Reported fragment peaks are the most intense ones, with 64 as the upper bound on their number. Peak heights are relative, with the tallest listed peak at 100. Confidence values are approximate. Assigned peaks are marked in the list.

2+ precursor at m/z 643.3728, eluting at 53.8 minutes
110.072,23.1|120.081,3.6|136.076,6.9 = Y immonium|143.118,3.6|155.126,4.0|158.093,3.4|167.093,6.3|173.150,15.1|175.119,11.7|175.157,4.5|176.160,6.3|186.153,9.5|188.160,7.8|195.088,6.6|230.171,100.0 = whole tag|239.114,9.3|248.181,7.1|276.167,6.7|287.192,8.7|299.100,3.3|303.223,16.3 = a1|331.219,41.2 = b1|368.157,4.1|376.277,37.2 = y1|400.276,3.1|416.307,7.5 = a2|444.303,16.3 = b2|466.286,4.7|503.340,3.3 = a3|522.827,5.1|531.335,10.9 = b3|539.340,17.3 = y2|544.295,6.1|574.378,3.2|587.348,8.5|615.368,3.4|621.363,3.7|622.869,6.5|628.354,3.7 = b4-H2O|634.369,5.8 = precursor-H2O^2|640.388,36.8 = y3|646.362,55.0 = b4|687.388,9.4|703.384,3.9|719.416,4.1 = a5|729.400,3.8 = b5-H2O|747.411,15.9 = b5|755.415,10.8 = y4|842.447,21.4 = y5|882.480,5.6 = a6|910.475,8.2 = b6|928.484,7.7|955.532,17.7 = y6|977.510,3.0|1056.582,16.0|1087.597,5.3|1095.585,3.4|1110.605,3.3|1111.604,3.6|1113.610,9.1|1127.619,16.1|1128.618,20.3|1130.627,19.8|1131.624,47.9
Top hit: [+229.1629]-TLSDTYK[+229.1629], probability 0.99
Precursor error: -1.6 ppm | Explained intensity: 55% | Bond coverage: 6 of 6 | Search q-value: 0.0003 | Precursor neutral mass: 1284.731 Da | Stretches of unproven order: none

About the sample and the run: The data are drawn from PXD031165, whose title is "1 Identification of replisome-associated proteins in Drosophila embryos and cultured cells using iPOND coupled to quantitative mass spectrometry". The sample was prepared from Drosophila melanogaster. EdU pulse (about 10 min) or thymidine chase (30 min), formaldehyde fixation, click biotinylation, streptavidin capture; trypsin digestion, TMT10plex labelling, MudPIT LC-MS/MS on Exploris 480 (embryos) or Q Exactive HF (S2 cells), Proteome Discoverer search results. Peptides were generated by digestion with trypsin. Which fragmentation method? HCD.